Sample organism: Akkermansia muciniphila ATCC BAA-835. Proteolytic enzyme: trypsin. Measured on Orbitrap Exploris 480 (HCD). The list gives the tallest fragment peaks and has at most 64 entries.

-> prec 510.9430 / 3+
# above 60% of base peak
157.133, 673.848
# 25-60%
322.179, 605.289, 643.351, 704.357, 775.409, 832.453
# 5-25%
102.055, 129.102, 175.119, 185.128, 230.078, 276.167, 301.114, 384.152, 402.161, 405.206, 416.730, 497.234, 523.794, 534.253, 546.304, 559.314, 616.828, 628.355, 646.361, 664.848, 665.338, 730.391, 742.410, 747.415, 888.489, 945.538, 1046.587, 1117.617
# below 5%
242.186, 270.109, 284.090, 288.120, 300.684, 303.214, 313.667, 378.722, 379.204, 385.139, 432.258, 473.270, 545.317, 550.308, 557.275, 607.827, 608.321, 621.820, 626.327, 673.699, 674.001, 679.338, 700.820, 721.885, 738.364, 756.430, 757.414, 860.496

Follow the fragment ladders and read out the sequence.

Precursor (3+) at m/z 510.9430: neutral mass 1529.807 Da.

y ladder as read from the C-terminus, with water plus a proton (19.018) as the base:
y1 175.119: +156.101 = R
y2 276.167: +101.048 = T
y3 405.206: +129.039 = E
y4 534.253: +129.047 = E
y5 605.289: +71.036 = A
y6 704.357: +99.068 = V
y7 832.453: +128.096 = K
y8 945.538: +113.085 = L/I
y9 1046.587: +101.049 = T
y10 1117.617: +71.030 = A
Gap from the last y ion to MH+: 413.20 = a stretch that the mass alone does not identify

Reading, N- to C-terminus: <gap 413.20>ATLKVAEETR (unresolved stretches are given as masses). L = Leu or Ile.

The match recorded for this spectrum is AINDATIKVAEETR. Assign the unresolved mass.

413.20: AIND, 413.191 by calculation
Whole peptide: calculated 1529.805 Da, measured 1529.807.

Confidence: secure, 99%
Peak labels:
| m/z | ion |
|---|---|
| 175.119 | y1 |
| 276.167 | y2 |
| 405.206 | y3 |
| 534.253 | y4 |
| 605.289 | y5 |
| 704.357 | y6 |
| 832.453 | y7 |
| 416.730 | y7++ |
| 945.538 | y8 |
| 473.270 | y8++ |
| 1046.587 | y9 |
| 523.794 | y9++ |
| 1117.617 | y10 |
| 559.314 | y10++ |
| 616.828 | y11++ |
| 673.848 | y12++ |
| 730.391 | y13++ |
| 185.128 | b2 |
| 550.308 | y10-H2O++ |
| 607.827 | y11-H2O++ |
| 664.848 | y12-H2O++ |
| 665.338 | y12-NH3++ |
| 157.133 | a2 |
| 230.078 | int(ND) |
| 242.186 | int(IK) |
| 270.109 | int(DAT-H2O) |
| 288.120 | int(DAT) |
| 301.114 | int(NDA) |
| 402.161 | int(NDAT) |
| 102.055 | immonium E |
Probably mixed in: ARLFGTEIPNEKR, 3+, precursor 510.95. Ions: y2 303.214, y3 432.258, b5 545.317, y5 643.351, b7 775.409, b8 888.489